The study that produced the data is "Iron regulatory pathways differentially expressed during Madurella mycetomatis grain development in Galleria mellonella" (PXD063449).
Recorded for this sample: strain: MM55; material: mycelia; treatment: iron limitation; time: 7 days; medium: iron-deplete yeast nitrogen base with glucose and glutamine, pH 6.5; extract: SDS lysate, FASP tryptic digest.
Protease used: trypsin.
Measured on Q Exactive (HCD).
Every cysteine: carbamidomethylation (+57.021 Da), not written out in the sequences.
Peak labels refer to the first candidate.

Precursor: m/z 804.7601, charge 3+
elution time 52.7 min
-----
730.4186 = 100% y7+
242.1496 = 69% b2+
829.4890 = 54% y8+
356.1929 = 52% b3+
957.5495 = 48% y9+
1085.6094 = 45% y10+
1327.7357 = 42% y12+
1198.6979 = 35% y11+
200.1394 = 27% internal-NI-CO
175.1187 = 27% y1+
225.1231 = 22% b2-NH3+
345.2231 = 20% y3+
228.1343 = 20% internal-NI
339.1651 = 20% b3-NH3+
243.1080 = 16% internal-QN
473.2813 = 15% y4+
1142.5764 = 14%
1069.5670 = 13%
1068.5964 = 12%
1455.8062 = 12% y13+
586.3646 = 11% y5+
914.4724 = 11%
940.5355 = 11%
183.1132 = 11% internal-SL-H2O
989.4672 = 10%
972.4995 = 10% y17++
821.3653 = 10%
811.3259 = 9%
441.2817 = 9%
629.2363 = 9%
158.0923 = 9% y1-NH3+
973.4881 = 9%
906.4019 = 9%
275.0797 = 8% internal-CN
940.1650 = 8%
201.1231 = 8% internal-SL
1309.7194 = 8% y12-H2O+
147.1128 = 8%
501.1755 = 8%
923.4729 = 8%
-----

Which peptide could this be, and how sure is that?
LQNIVDCNKELQQVGSLQGLR
ID confidence: 99%